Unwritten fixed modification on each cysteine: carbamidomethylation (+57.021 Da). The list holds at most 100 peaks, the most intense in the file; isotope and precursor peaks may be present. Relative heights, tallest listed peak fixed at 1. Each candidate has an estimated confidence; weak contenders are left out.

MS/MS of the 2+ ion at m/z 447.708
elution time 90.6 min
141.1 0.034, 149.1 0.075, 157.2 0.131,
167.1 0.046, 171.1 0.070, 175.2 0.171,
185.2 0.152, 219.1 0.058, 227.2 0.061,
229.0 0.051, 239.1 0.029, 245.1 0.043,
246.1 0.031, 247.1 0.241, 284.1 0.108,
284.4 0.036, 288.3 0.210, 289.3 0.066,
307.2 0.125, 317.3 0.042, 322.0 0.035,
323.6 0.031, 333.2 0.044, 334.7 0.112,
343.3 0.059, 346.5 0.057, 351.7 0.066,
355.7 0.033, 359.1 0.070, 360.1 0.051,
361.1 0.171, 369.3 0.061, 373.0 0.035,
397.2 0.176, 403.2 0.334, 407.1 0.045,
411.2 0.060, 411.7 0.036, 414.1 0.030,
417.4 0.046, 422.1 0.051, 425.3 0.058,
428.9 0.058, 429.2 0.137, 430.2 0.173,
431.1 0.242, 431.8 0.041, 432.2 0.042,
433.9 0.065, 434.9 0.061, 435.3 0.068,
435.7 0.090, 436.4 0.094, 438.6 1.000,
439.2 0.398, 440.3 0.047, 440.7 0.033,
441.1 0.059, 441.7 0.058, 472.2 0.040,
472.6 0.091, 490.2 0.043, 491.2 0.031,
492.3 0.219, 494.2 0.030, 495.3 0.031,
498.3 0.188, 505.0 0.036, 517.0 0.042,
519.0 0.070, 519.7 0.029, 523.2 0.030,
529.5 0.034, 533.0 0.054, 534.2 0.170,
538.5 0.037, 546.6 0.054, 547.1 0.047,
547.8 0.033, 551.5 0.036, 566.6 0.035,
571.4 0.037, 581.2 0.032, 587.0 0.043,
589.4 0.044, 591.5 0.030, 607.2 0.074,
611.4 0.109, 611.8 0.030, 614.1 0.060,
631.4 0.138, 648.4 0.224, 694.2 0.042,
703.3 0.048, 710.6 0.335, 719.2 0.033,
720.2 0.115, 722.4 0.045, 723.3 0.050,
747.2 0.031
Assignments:
y1: 175.2
y2: 288.3
y3: 403.2
y4: 534.2
y5: 648.4
b2: 247.1
b3: 361.1
b4: 492.3
b5: 607.2
b6: 720.2
y1-H2O: 157.2
y5-NH3: 631.4
a2: 219.1
a3: 333.2
parent-H2O^2+: 438.6
Ranking:
#1 (fo)-FANMDIR - good
Modifications: formylation on the N-terminus
Molecular formula: C38H59N11O12S
Calculated mass: 893.4065 Da
Intensity explained: 37%
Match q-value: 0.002
Species: Prymnesium parvum

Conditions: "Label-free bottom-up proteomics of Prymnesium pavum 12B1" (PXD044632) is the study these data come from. Sample source (organism): Prymnesium parvum. Sample conditions: strain: 12B1; material: lyophilized cell pellet; extract: tryptic peptides (urea/SDS lysate). Protein digestion was performed with trypsin. Instrument = Orbitrap Fusion; fragmentation = CID. Fragment tolerance: 0.5 m/z.